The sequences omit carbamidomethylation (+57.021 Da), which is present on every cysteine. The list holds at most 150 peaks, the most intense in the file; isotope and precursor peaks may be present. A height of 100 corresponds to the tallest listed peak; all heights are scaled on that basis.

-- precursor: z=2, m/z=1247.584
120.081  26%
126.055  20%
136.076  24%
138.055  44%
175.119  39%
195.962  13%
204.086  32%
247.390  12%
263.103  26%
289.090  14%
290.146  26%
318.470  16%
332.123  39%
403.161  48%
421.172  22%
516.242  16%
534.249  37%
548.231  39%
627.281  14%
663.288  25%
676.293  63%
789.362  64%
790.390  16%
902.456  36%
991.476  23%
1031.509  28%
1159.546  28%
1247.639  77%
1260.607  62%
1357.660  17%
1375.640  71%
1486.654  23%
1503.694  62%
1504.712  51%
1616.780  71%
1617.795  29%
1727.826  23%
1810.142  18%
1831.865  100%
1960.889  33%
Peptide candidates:
1. DFSALESQLQDTQELLQEEN[Deamidated]R, confident, 99%
Mods: deamidation on N20 | Molecular formula: C104H164N28O43 | Monoisotopic mass: 2493.1507 Da | Share of listed intensity explained: 68% | Backbone bonds with an ion: 15 of 20 | Neutral mass: 2493.153 Da
Labelled peaks:
120.081 → F immonium
175.119 → y1
263.103 → b2
290.146 → y2
332.123 → b3-H2O
403.161 → b4-H2O
421.172 → b4
516.242 → b5-H2O
534.249 → b5
548.231 → y4
676.293 → y5
902.456 → y7
991.476 → b9
1031.509 → y8
1159.546 → y9
1260.607 → y10
1375.640 → y11
1486.654 → y12-NH3
1503.694 → y12
1616.780 → y13
1617.795 → y13 M+1
1727.826 → y14-NH3
1831.865 → y15
1960.889 → y16

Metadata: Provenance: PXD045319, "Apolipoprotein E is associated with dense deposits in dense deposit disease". organism=Homo sapiens. The sample: material: laser-microdissected glomeruli (FFPE kidney biopsy). Digestion protease: trypsin.